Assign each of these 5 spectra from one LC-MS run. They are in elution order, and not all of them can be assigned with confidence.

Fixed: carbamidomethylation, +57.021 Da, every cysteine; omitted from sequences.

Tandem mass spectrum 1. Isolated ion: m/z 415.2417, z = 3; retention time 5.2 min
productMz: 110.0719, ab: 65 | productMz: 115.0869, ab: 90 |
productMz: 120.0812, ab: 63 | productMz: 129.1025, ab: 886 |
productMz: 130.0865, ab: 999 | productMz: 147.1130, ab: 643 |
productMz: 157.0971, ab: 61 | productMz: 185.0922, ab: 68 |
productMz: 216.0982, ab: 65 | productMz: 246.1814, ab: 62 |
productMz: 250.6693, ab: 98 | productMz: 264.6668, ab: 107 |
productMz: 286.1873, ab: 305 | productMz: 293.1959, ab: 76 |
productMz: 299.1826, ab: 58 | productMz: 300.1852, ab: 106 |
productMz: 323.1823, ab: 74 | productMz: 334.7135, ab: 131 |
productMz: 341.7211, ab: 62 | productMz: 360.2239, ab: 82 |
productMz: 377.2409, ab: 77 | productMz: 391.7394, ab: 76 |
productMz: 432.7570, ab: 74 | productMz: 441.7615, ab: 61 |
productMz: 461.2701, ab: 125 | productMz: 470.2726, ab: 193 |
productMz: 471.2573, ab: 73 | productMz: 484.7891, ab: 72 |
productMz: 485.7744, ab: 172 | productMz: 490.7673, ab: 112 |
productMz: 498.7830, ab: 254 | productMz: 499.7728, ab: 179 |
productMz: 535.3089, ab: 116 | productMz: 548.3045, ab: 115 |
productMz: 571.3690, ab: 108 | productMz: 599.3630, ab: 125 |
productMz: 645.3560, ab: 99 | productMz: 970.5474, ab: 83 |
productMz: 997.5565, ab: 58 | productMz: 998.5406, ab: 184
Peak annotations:
- 115.0869: a2
- 129.1025: y1-H2O
- 130.0865: y1-NH3
- 147.1130: y1
- 157.0971: internal-GV
- 185.0922: internal-PS
- 216.0982: internal-TGG
- 246.1814: y2
- 264.6668: b5++
- 299.1826: b3
- 300.1852: b6++
- 323.1823: y7++
- 360.2239: y4
- 461.2701: y5
- 471.2573: b10++
- 490.7673: b11-H2O++
- 499.7728: b11++
- 548.3045: y6
- 571.3690: a6
- 599.3630: b6
- 645.3560: y7
- 970.5474: a11
- 998.5406: b11
Possible sequences:
- AARK[+14.0157]SAPSTGGVK | 0.80
Precursor neutral mass: 1242.703 Da

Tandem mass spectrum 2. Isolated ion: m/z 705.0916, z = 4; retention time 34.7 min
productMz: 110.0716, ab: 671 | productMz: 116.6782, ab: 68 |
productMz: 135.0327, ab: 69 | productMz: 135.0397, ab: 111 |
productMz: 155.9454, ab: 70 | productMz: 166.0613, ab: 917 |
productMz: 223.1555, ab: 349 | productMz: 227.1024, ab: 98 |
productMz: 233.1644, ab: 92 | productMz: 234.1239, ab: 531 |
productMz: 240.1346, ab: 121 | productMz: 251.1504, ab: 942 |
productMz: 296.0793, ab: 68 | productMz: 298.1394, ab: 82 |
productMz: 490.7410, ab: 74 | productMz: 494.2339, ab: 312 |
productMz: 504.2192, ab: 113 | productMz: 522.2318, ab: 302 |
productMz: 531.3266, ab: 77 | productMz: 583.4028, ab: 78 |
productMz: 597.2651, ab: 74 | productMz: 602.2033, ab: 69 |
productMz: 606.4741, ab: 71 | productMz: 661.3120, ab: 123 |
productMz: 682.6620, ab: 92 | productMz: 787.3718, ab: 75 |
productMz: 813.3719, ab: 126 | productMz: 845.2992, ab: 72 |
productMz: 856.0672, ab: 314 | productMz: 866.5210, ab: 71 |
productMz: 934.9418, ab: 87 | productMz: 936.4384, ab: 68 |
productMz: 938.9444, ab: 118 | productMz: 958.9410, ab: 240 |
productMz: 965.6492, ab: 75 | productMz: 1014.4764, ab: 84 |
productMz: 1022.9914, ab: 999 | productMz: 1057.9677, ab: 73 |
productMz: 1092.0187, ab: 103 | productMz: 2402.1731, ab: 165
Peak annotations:
- 110.0716: imm. H
- 223.1555: a2
- 227.1024: internal-PE
- 240.1346: internal-PAA
- 251.1504: b2
- 298.1394: internal-PEA
- 522.2318: y12+++
- 531.3266: y4
- 661.3120: y10++
- 856.0672: y22+++
- 938.9444: y15++
- 1014.4764: y17-NH3++
- 1022.9914: y17++
Possible sequences:
- IHPEASHPAAIQQDSCEEREVREK at M+1 | 0.90
Modifications: only the fixed ones | Matched intensity: 52% | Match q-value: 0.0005 | Protein's organism: Mus musculus | Precursor neutral mass: 2816.337 Da (M+1 peak)

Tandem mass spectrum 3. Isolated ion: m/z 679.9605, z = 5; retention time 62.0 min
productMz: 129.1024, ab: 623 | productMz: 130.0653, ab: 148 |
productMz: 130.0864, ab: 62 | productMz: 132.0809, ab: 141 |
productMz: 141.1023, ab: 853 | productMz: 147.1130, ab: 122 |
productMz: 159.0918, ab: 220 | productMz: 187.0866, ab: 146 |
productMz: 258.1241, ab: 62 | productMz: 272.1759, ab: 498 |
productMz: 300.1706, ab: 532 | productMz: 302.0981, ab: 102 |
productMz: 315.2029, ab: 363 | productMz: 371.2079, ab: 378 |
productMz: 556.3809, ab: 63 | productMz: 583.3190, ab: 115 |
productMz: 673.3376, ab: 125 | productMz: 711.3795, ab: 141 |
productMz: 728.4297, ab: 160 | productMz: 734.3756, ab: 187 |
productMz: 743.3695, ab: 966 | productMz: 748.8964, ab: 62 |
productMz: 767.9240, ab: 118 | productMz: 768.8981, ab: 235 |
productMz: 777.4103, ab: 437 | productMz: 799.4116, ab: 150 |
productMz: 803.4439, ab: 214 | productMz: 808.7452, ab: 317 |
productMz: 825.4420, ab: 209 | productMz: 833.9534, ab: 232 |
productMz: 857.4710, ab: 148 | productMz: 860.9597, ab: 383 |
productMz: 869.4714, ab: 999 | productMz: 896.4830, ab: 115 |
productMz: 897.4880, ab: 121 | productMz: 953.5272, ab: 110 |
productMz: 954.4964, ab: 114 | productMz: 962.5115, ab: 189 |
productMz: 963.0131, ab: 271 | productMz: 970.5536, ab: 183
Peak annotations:
- 129.1024: y1-H2O
- 130.0864: y1-NH3
- 147.1130: y1
- 302.0981: internal-EGD
- 315.2029: y3
- 556.3809: y5
- 583.3190: b5
- 728.4297: y7
- 743.3695: b19+++
- 808.7452: b21+++
- 857.4710: y8
- 953.5272: y9-NH3
- 970.5536: y9
Possible sequences:
- TDRPLPENPYHSRARPEPNPVIEGDLKPAK at M+2 | 0.90
Modifications: none | Matched intensity: 31% | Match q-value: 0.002 | Protein's organism: Mus musculus | Precursor neutral mass: 3394.766 Da (M+2 peak)

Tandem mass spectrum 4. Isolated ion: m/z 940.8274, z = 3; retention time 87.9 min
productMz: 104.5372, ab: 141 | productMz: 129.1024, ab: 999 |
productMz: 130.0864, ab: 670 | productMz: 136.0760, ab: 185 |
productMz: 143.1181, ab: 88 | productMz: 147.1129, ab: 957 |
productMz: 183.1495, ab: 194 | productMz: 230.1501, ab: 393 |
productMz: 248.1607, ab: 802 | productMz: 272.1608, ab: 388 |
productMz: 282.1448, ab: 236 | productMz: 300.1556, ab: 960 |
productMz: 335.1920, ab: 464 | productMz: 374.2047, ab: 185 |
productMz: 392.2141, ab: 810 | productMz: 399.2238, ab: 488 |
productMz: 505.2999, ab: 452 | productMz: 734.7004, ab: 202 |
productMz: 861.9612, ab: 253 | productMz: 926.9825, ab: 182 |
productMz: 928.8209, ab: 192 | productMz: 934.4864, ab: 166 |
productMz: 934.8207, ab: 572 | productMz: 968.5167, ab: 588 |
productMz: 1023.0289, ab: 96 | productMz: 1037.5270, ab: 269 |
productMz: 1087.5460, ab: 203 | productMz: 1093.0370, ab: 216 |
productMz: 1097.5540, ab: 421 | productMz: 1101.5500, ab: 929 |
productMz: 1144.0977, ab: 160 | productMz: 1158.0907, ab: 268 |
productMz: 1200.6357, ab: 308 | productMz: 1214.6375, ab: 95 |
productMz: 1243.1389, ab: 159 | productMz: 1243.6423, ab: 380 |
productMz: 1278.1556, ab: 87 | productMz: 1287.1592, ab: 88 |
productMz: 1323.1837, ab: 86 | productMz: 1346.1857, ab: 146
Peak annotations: nothing assigned
Possible sequences: no reliable match
Precursor neutral mass: 2819.460 Da

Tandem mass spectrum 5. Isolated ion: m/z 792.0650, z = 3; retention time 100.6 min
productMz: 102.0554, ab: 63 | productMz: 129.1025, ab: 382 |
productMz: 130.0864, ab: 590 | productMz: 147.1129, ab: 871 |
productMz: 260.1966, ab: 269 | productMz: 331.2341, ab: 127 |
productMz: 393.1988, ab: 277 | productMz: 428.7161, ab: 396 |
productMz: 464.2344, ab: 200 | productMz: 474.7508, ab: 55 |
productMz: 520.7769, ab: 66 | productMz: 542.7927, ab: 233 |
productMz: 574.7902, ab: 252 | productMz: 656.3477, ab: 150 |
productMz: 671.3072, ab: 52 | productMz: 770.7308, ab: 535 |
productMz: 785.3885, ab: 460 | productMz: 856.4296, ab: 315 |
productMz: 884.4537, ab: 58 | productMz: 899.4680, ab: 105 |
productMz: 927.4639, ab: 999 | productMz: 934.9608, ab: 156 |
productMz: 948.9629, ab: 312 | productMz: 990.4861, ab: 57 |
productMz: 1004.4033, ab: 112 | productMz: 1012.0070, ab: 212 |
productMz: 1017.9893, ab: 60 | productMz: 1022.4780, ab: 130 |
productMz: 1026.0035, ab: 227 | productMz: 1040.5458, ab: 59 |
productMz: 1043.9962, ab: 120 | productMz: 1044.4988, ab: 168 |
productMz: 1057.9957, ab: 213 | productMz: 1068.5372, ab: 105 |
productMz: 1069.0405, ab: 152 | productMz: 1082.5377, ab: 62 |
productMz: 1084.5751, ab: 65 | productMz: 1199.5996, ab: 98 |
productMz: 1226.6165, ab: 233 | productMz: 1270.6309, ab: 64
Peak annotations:
- 102.0554: imm. E
- 129.1025: y1-H2O
- 130.0864: y1-NH3
- 147.1129: y1
- 260.1966: y2
- 331.2341: y3
- 393.1988: b7++
- 428.7161: b8++
- 464.2344: b9++
- 474.7508: y8++
- 520.7769: b10++
- 542.7927: y10-CH4SO++
- 574.7902: y10++
- 656.3477: b6
- 770.7308: precursor-CH4SO+++
- 785.3885: b7
- 856.4296: b8
- 899.4680: a9
- 927.4639: b9
- 948.9629: b18++
- 1022.4780: b19++
- 1040.5458: b10
- 1057.9957: b20++
- 1084.5751: y10-CH4SO
- 1199.5996: y11-CH4SO
- 1226.6165: b12
- 1270.6309: y12-CH4SO
Possible sequences:
- [+43.0058]-GQRASLEAAIADAEQRGEM[+15.9949]AIK | 0.40
Precursor neutral mass: 2373.173 Da

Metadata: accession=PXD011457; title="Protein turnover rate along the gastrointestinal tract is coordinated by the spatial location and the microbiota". Organism: Mus musculus. Recorded for this sample: fraction: SAX fraction pH 11. Digest: trypsin. Fragmentation type: HCD.